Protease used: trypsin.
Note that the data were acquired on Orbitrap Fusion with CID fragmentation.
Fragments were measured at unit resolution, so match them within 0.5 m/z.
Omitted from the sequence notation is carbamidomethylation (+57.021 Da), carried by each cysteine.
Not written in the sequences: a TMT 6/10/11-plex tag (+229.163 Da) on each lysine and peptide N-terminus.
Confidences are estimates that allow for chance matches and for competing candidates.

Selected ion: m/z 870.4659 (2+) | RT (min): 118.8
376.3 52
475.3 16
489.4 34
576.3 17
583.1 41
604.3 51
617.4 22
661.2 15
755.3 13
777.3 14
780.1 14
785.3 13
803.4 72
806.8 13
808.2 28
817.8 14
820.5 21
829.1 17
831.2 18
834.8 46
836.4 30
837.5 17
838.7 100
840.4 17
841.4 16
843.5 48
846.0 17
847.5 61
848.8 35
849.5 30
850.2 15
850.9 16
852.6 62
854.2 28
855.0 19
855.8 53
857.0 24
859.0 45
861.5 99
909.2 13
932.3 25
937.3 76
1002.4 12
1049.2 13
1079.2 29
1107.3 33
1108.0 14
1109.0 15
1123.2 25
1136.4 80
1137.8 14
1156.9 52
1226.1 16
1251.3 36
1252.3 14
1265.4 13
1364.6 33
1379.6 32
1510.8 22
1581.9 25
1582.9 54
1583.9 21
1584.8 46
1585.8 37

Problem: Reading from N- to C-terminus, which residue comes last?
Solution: Lysine (K).

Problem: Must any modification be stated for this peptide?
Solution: No, there is none to report.

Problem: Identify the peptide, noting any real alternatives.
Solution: MNEGFEWQLK [secure, 99%]

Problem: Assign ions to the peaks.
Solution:
y1+	376.3
b2+	475.3
y2+	489.4
a3+	576.3
b3+	604.3
y3+	617.4
b4+	661.2
y4-H2O+	785.3
y4+	803.4
b5+	808.2
p-H2O++	861.5
y5+	932.3
b6+	937.3
b7+	1123.2
y7+	1136.4
b8+	1251.3
b8+ isotope	1252.3
y8+	1265.4
b9+	1364.6
y9+	1379.6

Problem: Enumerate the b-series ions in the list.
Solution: b2, b3, b4, b5, b6, b7, b8 and b9.

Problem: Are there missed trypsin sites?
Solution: No, none.

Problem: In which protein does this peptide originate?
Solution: Dual specificity protein phosphatase 12 (DUSP12, Q9UNI6), residues 154 to 163.

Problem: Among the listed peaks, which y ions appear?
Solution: y1, y2, y3, y4, y5, y7, y8 and y9.